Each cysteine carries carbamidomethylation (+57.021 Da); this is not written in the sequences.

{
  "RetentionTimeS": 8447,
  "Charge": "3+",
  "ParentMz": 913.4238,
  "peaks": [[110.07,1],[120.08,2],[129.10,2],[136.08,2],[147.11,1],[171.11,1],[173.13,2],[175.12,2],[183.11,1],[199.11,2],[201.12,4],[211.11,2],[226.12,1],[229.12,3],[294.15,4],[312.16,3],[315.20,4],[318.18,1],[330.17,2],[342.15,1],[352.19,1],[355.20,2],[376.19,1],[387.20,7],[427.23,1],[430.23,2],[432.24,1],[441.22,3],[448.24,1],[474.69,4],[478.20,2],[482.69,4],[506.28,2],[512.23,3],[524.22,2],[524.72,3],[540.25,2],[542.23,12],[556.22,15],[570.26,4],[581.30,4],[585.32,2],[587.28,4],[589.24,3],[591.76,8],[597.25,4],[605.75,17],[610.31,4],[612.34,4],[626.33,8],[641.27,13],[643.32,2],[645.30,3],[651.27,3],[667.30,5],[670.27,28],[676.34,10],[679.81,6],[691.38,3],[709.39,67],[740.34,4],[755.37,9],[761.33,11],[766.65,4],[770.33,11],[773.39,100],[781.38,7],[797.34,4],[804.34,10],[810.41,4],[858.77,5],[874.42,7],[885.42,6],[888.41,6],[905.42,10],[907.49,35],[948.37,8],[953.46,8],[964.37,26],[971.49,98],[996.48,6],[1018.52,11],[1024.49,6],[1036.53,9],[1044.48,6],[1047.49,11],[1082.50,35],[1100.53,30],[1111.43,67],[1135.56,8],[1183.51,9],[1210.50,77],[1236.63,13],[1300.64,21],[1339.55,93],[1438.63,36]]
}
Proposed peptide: YPNHEYCFVEVTVEPTPPM(+15.99)VEGK, probability 0.99
Precursor mass error: +3.3 ppm; Backbone bonds with an ion: 16 of 22; Protein match: SRS57 (BN1205_069910, A0A0F7V6G5); Protein positions: 186-208; Measured neutral mass: 2737.250 Da; Order not fixed by the main ion series: Y1-H4, P18-M19, V20-G22
Marked peaks: y1 147.11 | y4 432.24 | y6 676.34 | y7 773.39 | y7++ 387.20 | y8 874.42 | y9 971.49 | y10 1100.53 | y12 1300.64 | b4 512.23 | b5 641.27 | b6 804.34 | b7 964.37 | b7++ 482.69 | b8 1111.43 | b8++ 556.22 | b9 1210.50 | b9++ 605.75 | b10 1339.55 | b10++ 670.27 | b11 1438.63 | b12++ 770.33 | y1-H2O 129.10 | y6-CH4SO 612.34 | y7-CH4SO 709.39 | y7-H2O 755.37 | y7-CH4SO++ 355.20 | y9-CH4SO 907.49 | y9-H2O 953.46 | y10-CH4SO 1036.53 | y10-H2O 1082.50 | b12-H2O++ 761.33 | internal PT-CO 171.11 | internal VT-CO 173.13 | internal VT-H2O 183.11 | internal PT 199.11 | internal VT 201.12 | internal VE-H2O 211.11 | internal VE 229.12 | internal EVT-H2O 312.16 | internal EVT 330.17 | internal PPM(+15.99) 342.15 | internal FVE 376.19 | internal PPM(+15.99)V 441.22 | internal PNHE 478.20 | internal PPM(+15.99)VE 570.26 | imm H 110.07 | imm F 120.08 | imm Y 136.08

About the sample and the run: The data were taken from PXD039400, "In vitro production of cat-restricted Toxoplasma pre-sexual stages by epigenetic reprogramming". Species in the dataset: Homo sapiens and Toxoplasma gondii RH. The sample: strain: RH AP2XII-1 mAID / AP2XI-2 mAID; material: infected human foreskin fibroblast cells; genotype: AP2XII-1 and AP2XI-2 conditional double knockdown (auxin-inducible degron); treatment: indole-3-acetic acid (AP2 depletion); time: 48 h; medium: DMEM with 10% fetal bovine serum. The peptides result from digestion with trypsin. Instrument | Q Exactive HF.